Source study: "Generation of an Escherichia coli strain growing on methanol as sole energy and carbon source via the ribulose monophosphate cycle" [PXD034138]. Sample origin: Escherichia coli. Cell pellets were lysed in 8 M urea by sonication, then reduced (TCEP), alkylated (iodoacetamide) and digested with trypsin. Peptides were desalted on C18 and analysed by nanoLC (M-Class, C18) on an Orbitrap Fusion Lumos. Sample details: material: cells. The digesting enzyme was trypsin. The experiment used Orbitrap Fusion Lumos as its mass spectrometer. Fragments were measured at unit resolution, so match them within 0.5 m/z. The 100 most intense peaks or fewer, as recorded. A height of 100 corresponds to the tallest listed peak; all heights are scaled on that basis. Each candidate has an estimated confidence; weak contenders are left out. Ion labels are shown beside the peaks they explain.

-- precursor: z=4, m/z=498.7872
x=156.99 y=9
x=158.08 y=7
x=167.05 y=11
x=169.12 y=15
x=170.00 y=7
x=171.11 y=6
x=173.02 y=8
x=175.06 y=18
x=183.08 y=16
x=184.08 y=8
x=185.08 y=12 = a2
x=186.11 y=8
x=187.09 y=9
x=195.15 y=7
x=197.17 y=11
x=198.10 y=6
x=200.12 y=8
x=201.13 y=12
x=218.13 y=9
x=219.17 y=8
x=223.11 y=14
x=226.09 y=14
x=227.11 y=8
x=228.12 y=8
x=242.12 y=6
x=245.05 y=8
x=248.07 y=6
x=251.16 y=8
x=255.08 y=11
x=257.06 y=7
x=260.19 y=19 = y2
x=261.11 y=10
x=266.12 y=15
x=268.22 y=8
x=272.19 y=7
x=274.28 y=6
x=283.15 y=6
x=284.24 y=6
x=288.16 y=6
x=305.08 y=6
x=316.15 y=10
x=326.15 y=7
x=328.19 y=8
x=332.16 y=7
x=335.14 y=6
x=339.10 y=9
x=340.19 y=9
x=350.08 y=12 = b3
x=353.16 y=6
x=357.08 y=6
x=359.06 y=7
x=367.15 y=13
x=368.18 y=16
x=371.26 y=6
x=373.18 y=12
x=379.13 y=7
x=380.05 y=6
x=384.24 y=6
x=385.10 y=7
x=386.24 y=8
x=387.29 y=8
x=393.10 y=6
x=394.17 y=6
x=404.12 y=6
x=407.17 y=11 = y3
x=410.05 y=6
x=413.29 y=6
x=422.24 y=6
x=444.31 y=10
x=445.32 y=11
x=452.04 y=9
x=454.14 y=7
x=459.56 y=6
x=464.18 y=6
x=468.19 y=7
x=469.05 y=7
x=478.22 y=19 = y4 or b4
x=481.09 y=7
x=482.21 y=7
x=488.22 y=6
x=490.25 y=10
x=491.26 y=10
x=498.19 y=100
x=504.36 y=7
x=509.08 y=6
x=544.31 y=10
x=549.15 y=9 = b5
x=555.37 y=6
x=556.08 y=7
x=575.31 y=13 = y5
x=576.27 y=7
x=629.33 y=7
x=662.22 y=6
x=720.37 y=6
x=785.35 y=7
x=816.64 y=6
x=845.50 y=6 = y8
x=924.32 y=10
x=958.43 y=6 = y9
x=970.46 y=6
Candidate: VIHQALEDKIAQAPAFLK, 99%
Modified residues: none
Calculated mass: 1991.1204 Da
Precursor error: -0.4 ppm
Backbone bonds with an ion: 7 of 17
Protein: Septum site-determining protein MinC (minC, Q8XDN0)
Species: Escherichia coli
Stretches of unproven order: V1-H3, Q4-A5, L6-K9, A11-A13, P14-A15, L17-K18